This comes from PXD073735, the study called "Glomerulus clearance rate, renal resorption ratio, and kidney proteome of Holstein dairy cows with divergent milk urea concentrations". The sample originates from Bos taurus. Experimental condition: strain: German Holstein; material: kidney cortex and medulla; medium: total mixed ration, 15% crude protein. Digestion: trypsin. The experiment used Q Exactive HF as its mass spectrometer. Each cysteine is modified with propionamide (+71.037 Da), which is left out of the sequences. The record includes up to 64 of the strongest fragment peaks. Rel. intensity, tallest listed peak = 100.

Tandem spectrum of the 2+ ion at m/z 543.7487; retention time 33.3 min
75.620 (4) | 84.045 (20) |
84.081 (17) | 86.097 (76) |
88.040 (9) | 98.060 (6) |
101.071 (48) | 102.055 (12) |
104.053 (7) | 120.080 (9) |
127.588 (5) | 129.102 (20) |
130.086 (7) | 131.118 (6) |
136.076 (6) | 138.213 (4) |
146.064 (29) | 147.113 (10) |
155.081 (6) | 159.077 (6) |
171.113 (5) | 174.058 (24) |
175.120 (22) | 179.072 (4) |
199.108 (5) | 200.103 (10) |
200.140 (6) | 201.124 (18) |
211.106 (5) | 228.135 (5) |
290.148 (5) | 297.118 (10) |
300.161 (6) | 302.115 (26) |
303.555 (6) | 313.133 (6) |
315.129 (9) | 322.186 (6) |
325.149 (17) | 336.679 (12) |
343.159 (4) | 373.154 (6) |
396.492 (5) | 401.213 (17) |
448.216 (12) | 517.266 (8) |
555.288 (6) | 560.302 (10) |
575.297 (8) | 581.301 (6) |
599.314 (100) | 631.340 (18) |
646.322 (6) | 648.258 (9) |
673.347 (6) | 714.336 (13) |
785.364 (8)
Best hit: [Acetyl]-MQADPTPER
Certainty: secure
Mods: acetylation on the N-terminus
Monoisotopic mass: 1085.4812 Da
Explained intensity: 48%
Bonds covered: 6 of 8
Protein's organism: Bos taurus
Observed mass: 1085.483 Da
Order not shown by the fragments: P5-T6, P7-E8
Fragment assignments: imm. E-H2O = 84.05; imm. D = 88.04; imm. Q = 101.07; imm. E = 102.06; imm. M = 104.05; a1 = 146.06; b1 = 174.06; y1 = 175.12; y5++ = 300.16; b2 = 302.12; internal QAD = 315.13; b3 = 373.15; y3 = 401.21; y8-H2O++ = 448.22; y5-H2O = 581.30; y5 = 599.31; y6 = 714.34